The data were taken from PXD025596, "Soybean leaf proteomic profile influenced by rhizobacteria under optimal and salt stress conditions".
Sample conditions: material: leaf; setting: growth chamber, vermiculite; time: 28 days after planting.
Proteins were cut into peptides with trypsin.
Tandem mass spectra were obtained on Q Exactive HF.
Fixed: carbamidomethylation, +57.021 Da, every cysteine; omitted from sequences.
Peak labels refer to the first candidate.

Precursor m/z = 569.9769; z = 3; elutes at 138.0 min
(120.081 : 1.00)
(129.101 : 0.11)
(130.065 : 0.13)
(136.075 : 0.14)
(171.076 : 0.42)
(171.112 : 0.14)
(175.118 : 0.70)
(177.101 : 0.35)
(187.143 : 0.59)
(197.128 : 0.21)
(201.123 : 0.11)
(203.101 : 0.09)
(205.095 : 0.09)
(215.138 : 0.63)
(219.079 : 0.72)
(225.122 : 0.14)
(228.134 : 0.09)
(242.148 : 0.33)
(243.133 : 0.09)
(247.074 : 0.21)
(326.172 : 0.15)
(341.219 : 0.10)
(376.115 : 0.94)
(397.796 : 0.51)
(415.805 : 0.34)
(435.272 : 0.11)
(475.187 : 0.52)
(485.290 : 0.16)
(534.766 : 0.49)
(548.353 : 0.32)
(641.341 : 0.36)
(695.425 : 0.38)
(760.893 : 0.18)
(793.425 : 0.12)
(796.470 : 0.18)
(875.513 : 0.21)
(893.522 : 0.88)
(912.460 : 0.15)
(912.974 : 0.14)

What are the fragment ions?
[(175.118, "y1 +R"), (435.272, "y3 +FI"), (548.353, "y4 +L"), (695.425, "y5 +F"), (796.470, "y6 +T"), (893.522, "y7 +P"), (247.074, "b2 +DM"), (376.115, "b3 +E"), (475.187, "b4 +V"), (912.460, "b8"), (875.513, "y7-H2O"), (219.079, "a2"), (197.128, "VP internal"), (228.134, "QV internal"), (242.148, "IQ internal"), (341.219, "VIQ internal"), (120.081, "imm. F")]

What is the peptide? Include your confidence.
#1 DMEVIQVPTFLFIR [99%]

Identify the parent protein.
Thioredoxin domain-containing protein (LOC100814030, A0A0R4J537), residues 249 to 262; the same sequence is also encoded elsewhere (other genes: 1).

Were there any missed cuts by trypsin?
No.